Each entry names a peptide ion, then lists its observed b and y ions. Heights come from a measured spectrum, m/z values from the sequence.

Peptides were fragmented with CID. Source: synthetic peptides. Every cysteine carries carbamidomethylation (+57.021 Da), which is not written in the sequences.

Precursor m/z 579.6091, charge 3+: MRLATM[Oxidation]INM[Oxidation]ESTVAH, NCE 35
201.120 -> I=2 [b3++]
214.119 -> I=1 [y4++]
227.114 -> I=12 [y2]
287.163 -> I=2 [b5++]
288.149 -> I=10 [b2]
322.156 -> I=4 [y6++]
326.182 -> I=11 [y3]
360.680 -> I=28 [b6++]
395.674 -> I=27 [y7++]
401.233 -> I=7 [b3]
417.222 -> I=29 [b7++]
427.230 -> I=32 [y4]
452.695 -> I=53 [y8++]
472.270 -> I=30 [b4]
474.244 -> I=57 [b8++]
509.237 -> I=32 [y9++]
514.262 -> I=100 [y5]
547.761 -> I=100 [b9++]
573.318 -> I=14 [b5]
582.755 -> I=1 [y10++]
612.283 -> I=60 [b10++]
633.279 -> I=23 [y11++]
643.305 -> I=75 [y6]
655.799 -> I=22 [b11++]
706.323 -> I=15 [b12++]
720.353 -> I=72 [b6]
725.339 -> I=21 [y13++]
755.857 -> I=7 [b13++]
790.340 -> I=73 [y7]
791.375 -> I=53 [b14++]
803.390 -> I=10 [y14++]
833.437 -> I=48 [b7]
904.383 -> I=49 [y8]
947.480 -> I=20 [b8]
1017.467 -> I=5 [y9]
1094.516 -> I=2 [b9]
1164.502 -> I=1 [y10]
1223.558 -> I=1 [b10]

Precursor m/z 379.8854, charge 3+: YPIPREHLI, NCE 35
132.102 -> I=10 [y1]
245.186 -> I=5 [y2]
256.147 -> I=1 [y4++]
261.123 -> I=15 [b2]
314.184 -> I=4 [b5++]
334.198 -> I=5 [y5++]
374.207 -> I=3 [b3]
382.724 -> I=2 [y6++]
439.266 -> I=57 [y7++]
447.235 -> I=21 [b7++]
471.260 -> I=3 [b4]
487.793 -> I=100 [y8++]
503.777 -> I=20 [b8++]
627.361 -> I=5 [b5]
756.404 -> I=1 [b6]
764.441 -> I=11 [y6]
877.525 -> I=1 [y7]
893.463 -> I=1 [b7]

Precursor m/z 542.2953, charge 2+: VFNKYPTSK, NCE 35
234.145 -> I=6 [y2]
245.145 -> I=1 [b4++]
247.144 -> I=21 [b2]
298.158 -> I=1 [y5++]
335.193 -> I=4 [y3]
361.187 -> I=12 [b3]
362.205 -> I=5 [y6++]
375.203 -> I=1 [b6++]
419.227 -> I=52 [y7++]
425.727 -> I=1 [b7++]
432.245 -> I=51 [y4]
469.243 -> I=1 [b8++]
489.282 -> I=19 [b4]
492.761 -> I=95 [y8++]
595.309 -> I=82 [y5]
652.345 -> I=27 [b5]
723.404 -> I=33 [y6]
749.398 -> I=3 [b6]
837.446 -> I=100 [y7]
850.446 -> I=8 [b7]
937.478 -> I=7 [b8]
984.515 -> I=6 [y8]